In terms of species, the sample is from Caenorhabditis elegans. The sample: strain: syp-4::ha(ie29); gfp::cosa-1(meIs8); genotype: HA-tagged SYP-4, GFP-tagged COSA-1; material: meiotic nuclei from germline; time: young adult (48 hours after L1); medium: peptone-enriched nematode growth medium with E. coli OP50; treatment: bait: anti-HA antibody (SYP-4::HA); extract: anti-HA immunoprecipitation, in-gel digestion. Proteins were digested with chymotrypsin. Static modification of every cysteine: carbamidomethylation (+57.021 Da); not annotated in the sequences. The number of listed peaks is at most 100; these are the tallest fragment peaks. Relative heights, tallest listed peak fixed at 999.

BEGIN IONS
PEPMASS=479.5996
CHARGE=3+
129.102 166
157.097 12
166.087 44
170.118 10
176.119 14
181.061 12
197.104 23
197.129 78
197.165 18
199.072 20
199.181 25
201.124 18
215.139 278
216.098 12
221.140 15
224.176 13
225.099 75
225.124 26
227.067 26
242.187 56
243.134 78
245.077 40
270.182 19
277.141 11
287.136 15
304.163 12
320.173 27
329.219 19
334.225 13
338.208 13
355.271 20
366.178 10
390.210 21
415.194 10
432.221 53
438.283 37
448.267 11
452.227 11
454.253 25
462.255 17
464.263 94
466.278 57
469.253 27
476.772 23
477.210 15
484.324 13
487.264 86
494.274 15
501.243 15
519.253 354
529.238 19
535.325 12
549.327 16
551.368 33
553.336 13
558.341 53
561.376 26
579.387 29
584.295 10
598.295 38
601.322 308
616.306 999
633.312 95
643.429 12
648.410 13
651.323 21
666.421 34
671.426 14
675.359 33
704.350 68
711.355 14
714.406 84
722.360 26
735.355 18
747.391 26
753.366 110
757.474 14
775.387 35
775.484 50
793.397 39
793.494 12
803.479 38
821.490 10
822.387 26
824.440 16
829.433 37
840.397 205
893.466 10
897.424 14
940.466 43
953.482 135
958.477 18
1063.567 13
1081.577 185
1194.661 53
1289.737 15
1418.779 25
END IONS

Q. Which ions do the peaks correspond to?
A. [(304.163, "y2+"), (432.221, "y3+"), (519.253, "y4+"), (616.306, "y5+"), (753.366, "y6+"), (840.397, "y7+"), (953.482, "y8+"), (1081.577, "y9+"), (1194.661, "y10+"), (243.134, "b2+"), (821.490, "b7+"), (1289.737, "b11+"), (287.136, "y2-NH3+"), (415.194, "y3-NH3+"), (501.243, "y4-H2O+"), (598.295, "y5-H2O+"), (735.355, "y6-H2O+"), (822.387, "y7-H2O+"), (1063.567, "y9-H2O+"), (225.124, "b2-H2O+"), (338.208, "b3-H2O+"), (579.387, "b5-H2O+"), (666.421, "b6-H2O+"), (803.479, "b7-H2O+"), (215.139, "a2+"), (793.494, "a7+"), (197.104, "int SH-CO"), (201.124, "int IS"), (216.098, "int SQ"), (225.099, "int SH"), (242.187, "int IK"), (329.219, "int KIS"), (355.271, "int LIK"), (466.278, "int KISH"), (469.253, "int PSQR")]

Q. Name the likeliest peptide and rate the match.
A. {"ELIKISHPSQRE": "very high"}

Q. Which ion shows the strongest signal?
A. The peak at m/z 616.306 comes from y5+, that is, the last 5 residues (PSQRE), charge 1+.

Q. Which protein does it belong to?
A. Acetyl-CoA hydrolase (acer-1, Q18599), residues 443 to 454.

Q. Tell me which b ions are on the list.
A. b2, b7 and b11.

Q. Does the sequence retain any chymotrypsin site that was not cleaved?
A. The sequence shows 1: after L2.